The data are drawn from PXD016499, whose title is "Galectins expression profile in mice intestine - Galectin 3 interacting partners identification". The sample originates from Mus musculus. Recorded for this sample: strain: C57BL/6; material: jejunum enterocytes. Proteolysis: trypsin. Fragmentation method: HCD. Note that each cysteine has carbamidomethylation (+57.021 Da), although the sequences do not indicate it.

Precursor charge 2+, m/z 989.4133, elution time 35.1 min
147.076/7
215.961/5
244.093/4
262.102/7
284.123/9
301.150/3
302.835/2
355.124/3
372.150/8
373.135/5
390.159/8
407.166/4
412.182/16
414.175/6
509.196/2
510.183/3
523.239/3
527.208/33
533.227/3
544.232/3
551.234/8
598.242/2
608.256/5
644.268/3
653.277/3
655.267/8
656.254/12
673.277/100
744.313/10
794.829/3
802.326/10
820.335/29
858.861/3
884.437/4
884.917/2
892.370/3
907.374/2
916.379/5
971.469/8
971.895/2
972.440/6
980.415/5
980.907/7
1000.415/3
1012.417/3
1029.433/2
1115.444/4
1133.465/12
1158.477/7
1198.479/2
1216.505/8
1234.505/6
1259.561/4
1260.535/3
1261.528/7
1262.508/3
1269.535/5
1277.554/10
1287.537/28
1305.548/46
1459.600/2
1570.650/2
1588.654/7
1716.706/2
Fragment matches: 147.076 is y1; 244.093 is y2-H2O; 262.102 is y2; 284.123 is int(PGE); 372.150 is y3-H2O; 373.135 is y3-NH3; 390.159 is y3; 407.166 is int(HGPD); 412.182 is int(PGEQ); 414.175 is b3; 523.239 is a4; 527.208 is int(PGEQD); 533.227 is b4-H2O; 551.234 is b4; 608.256 is b5; 644.268 is b12-H2O++; 653.277 is b12++; 655.267 is y6-H2O; 656.254 is y6-NH3; 673.277 is y6; 744.313 is y7; 794.829 is b15++; 802.326 is b7-H2O; 820.335 is b7; 858.861 is b16++; 907.374 is b17-H2O++; 916.379 is b17++; 980.415 is prec-H2O++; 980.907 is prec-NH3++; 1000.415 is b9-H2O; 1115.444 is b10-H2O; 1133.465 is b10; 1158.477 is y11; 1216.505 is b11-H2O; 1234.505 is b11; 1277.554 is a12; 1287.537 is b12-H2O; 1305.548 is b12; 1459.600 is b14; 1570.650 is b15-H2O; 1588.654 is b15; 1716.706 is b16
Assignment: EFHHGPDPTDTAPGEQDQ (prob. 0.99)
PTMs: none
Calculated monoisotopic mass: 1976.8137 Da
Bonds covered: 11 of 17
Source protein: Endoplasmic reticulum resident protein 44 (Erp44, Q9D1Q6)
Position in protein: 359-376
Stretches of unproven order: E1-H3, P6-D7, P8-D10, P13-G14